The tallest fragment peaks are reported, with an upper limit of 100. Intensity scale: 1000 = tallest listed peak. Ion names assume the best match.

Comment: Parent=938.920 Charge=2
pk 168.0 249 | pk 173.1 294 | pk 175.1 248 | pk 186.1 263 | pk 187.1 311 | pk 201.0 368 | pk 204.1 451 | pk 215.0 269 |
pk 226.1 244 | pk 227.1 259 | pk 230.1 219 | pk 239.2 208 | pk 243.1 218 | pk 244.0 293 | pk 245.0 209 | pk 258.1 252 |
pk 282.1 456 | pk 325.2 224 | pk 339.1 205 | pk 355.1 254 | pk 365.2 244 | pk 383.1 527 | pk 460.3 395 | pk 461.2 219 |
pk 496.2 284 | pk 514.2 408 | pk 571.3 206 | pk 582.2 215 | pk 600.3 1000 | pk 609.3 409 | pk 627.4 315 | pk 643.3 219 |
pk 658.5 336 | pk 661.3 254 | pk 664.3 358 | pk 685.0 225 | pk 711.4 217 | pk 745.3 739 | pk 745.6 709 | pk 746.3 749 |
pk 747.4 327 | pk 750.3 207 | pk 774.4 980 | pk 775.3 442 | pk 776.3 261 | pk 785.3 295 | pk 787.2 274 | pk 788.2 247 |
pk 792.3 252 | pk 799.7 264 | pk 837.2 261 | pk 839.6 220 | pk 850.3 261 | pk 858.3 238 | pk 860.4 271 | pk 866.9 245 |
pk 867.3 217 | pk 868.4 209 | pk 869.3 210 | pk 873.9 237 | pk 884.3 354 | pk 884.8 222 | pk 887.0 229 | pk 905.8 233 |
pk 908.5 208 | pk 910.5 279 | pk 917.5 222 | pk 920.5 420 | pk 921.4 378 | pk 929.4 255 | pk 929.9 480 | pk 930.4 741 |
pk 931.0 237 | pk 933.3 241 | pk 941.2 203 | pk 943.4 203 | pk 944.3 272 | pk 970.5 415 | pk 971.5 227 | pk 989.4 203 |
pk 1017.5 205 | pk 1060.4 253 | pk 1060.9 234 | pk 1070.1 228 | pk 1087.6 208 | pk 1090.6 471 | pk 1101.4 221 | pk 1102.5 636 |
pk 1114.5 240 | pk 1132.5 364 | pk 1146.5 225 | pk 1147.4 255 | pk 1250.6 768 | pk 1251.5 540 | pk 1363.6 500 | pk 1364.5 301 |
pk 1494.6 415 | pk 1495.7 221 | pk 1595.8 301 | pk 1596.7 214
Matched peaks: 227.1 y2-H2O, 282.1 b3, 355.1 a4, 365.2 b4-H2O, 383.1 b4, 496.2 b5-H2O, 514.2 b5, 609.3 b6-H2O, 627.4 b6, 745.3 y6, 787.2 b7, 860.4 y7, 866.9 y14(2+), 910.5 y15(2+), 929.9 precursor-H2O(2+), 989.4 y8, 1017.5 b9, 1090.6 y9, 1114.5 b10-H2O, 1132.5 b10, 1250.6 y10, 1251.5 y10+i, 1363.6 y11, 1364.5 y11+i, 1494.6 y12, 1495.7 y12+i, 1595.8 y13, 1596.7 y13+i
Likeliest peptide: GSHTMLC[+57.0215]TEDPC[+57.0215]SRLI
Probability: 99%
Chemical formula: C75H125N23O27S3; Monoisotopic mass: 1875.8277 Da; Intensity explained: 32%; Bond coverage: 10 of 15; Source protein: Desmoglein-3 (DSG3, P32926); Location: 984-999; Protein's organism: Homo sapiens; Measured neutral mass: 1875.825 Da

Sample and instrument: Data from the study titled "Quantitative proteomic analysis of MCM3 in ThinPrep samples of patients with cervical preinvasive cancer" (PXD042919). Species of origin: Homo sapiens. Pilot clinical proteomics study testing whether proteins measured in residual ThinPrep cervical cytology samples (notably MCM3 and EVPL) can discriminate women with no lesion (NILM), ASC-US and low-grade lesion or worse (≥LSIL). These runs are the label-free DDA shotgun analyses of individual patient ThinPrep samples, measured in monthly batches on two Orbitrap instruments; targeted PRM was used for quantification. Recorded for this sample: material: cervical cytology cells (ThinPrep liquid-based sample); method: Orbitrap Fusion, DDA. Digested with trypsin. Expect fragment mass errors of up to 0.5 m/z.